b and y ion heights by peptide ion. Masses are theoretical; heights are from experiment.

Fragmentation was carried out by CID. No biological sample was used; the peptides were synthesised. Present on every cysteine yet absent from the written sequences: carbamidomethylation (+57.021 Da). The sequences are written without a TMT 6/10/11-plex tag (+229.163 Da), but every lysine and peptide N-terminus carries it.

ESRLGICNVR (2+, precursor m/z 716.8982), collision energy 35
-----
274.1874,2 = y2+
331.1761,4 = y5++
359.2128,11 = b1+
359.6869,2 = y6++
388.2303,3 = y3+
446.2448,3 = b2+
494.2794,1 = y8++
523.2867,3 = b7++
537.7955,100 = y9++
548.2609,4 = y4+
580.3082,15 = b8++
602.3459,8 = b3+
629.8424,14 = b9++
661.3450,2 = y5+
718.3665,1 = y6+
772.4515,1 = b5+
831.4506,18 = y7+
885.5355,2 = b6+
1074.5836,7 = y9+
1159.6091,5 = b8+
1258.6775,12 = b9+
-----

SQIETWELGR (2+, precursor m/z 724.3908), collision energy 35
-----
232.1404,4 = y2+
317.2022,18 = b1+
345.2245,54 = y3+
381.2007,1 = y6++
445.2608,41 = b2+
474.2671,9 = y4+
502.2640,3 = y8++
558.3448,30 = b3+
660.3464,19 = y5+
687.3875,92 = b4+
761.3940,78 = y6+
788.4351,54 = b5+
890.4366,43 = y7+
974.5145,32 = b6+
1003.5208,34 = y8+
1103.5570,100 = b7+
1131.5793,22 = y9+
1216.6411,17 = b8+
1273.6626,23 = b9+
-----

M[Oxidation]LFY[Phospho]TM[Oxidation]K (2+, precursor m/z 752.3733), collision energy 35
-----
376.2757,75 = y1+
377.2056,98 = b1+
434.1979,3 = y4++
490.2897,60 = b2+
523.3112,18 = y2+
624.3588,28 = y3+
637.3581,42 = b3+
867.3885,42 = y4+
880.3878,26 = b4+
981.4354,11 = b5+
1014.4569,87 = y5+
1127.5409,99 = y6+
1128.4708,100 = b6+
-----